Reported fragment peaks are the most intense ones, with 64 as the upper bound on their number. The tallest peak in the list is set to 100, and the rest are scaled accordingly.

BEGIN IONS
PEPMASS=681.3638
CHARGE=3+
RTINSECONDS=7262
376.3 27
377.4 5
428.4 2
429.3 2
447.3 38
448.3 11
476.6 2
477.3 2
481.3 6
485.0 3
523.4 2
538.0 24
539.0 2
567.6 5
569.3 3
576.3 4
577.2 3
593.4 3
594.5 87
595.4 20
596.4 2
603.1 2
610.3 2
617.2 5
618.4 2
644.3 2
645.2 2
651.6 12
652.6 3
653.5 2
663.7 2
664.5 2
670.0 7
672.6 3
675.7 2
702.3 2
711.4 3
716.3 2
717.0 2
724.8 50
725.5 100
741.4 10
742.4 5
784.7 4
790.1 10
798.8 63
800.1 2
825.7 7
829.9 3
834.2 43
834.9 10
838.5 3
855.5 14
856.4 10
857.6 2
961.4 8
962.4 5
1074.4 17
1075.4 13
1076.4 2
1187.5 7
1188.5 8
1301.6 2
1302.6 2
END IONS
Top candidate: (tmt)-SC(nem)ETDALINFFAK(tmt) (confidence 0.99)
Modified residues: a TMT 6/10/11-plex tag on the N-terminus, N-ethylmaleimide on C2 and a TMT 6/10/11-plex tag on K13
Formula: C87[13C]8H146N18[15N]2O27S
Calculated monoisotopic mass: 2041.0596 Da
Precursor error: +4.9 ppm
Explained intensity: 66%
Backbone bonds with an ion: 7 of 12
Protein: SEC24 homolog D, COPII coat complex component (Sec24d, Q6NXL1)
Protein positions: 779-791
Measured neutral mass: 2041.070 Da
Residues whose order the peaks leave open: S1-A6
Annotated peaks: 376.3: y1+, 447.3: y2+, 741.4: y4+, 855.5: y5+, 428.4: y5++, 485.0: y6++, 961.4: b6+, 481.3: b6++, 1074.4: b7+, 538.0: b7++, 1187.5: b8+, 1301.6: b9+, 651.6: b9++, 724.8: b10++, 798.8: b11++, 834.2: b12++, 576.3: y3-H2O+, 838.5: y5-NH3+, 594.5: b8++ or y3+, 377.4: y1+ isotope, 448.3: y2+ isotope, 742.4: y4+ isotope, 856.4: y5+ isotope, 962.4: b6+ isotope, 1075.4: b7+ isotope, 1302.6: b9+ isotope

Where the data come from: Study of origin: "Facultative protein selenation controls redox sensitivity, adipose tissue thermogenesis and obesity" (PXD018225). The sample analysed here came from Mus musculus. For digestion, trypsin was used. Acquisition details: instrument LTQ Orbitrap Velos, fragmentation CID. The fragment scans are low resolution (about ±0.5 m/z).